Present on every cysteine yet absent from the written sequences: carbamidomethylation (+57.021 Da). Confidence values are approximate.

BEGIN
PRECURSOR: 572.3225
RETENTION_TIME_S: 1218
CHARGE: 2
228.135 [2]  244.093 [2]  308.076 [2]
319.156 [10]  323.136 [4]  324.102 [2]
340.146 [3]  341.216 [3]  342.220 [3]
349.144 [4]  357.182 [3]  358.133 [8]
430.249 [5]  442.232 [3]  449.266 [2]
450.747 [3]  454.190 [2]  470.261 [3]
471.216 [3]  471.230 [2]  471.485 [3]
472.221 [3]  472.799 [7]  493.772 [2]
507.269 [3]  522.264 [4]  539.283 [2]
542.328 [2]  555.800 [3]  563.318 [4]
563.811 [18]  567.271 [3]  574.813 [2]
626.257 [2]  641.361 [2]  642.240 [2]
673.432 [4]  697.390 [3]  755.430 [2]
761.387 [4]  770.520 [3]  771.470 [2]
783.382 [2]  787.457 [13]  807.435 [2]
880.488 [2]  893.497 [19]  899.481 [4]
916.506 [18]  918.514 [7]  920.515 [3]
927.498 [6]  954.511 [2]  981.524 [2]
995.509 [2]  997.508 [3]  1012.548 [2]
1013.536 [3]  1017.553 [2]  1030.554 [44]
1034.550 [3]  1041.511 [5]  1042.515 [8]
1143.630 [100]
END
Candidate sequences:
#1 INENLIKGDK, confident
Molecular formula: C49H86N14O17; Monoisotopic mass: 1142.6295 Da; Mass error: +0.8 ppm; Protein's organism: Flavobacterium johnsoniae; Observed mass: 1142.630 Da; Peptide ends: one end was not made by the enzyme
What each peak is: 228.135 is b_2; 319.156 is y_3; 340.146 is b_3-NH3; 341.216 is internal NLI; 357.182 is b_3; 454.190 is b_4-NH3; 470.261 is internal ENLI; 471.216 is b_4; 507.269 is y_9-NH3++; 542.328 is y_5-H2O; 563.318 is precursor-H2O++; 563.811 is precursor-NH3++; 567.271 is b_5-NH3; 673.432 is y_6; 697.390 is b_6; 787.457 is y_7; 899.481 is y_8-NH3; 916.506 is y_8; 1012.548 is y_9-H2O; 1013.536 is y_9-NH3; 1030.554 is y_9

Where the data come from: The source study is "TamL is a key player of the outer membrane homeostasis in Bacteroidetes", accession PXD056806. Sample source (organism): Flavobacterium johnsoniae. Conditions of this sample: medium: CYE medium. The sample was digested using trypsin. MS instrument: timsTOF Pro.